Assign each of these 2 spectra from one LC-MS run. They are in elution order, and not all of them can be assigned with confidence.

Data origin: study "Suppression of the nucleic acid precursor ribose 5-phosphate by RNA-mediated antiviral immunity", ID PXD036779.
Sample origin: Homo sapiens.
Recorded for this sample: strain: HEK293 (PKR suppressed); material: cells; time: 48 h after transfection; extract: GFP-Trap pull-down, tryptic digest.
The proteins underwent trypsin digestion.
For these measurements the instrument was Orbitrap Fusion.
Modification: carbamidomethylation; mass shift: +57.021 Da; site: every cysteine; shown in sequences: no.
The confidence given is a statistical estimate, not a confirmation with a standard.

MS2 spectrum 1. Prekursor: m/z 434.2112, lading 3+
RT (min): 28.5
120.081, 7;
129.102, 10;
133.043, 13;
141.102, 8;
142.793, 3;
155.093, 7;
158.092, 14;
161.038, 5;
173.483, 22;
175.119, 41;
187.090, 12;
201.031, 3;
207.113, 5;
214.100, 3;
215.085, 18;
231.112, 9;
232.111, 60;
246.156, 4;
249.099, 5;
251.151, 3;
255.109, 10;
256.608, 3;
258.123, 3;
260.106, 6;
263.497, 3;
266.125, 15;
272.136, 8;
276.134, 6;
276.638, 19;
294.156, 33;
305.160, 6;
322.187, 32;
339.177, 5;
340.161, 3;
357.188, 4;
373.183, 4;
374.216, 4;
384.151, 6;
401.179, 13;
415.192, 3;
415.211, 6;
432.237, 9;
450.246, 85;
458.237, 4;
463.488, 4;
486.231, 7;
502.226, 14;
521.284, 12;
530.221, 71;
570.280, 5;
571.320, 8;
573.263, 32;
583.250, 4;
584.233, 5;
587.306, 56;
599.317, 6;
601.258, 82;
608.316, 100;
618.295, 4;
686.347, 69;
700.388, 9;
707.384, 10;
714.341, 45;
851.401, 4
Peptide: unknown

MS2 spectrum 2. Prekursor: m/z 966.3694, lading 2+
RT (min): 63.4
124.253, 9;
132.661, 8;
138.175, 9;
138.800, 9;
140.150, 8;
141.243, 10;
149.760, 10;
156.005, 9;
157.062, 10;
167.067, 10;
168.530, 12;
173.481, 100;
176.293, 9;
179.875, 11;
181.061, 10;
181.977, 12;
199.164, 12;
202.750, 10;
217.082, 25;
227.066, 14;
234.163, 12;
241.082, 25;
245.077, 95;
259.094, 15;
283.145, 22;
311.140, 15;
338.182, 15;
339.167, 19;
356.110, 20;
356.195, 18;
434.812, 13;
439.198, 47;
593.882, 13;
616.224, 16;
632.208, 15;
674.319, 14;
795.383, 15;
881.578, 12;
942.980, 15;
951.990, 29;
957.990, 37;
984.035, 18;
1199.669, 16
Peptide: unknown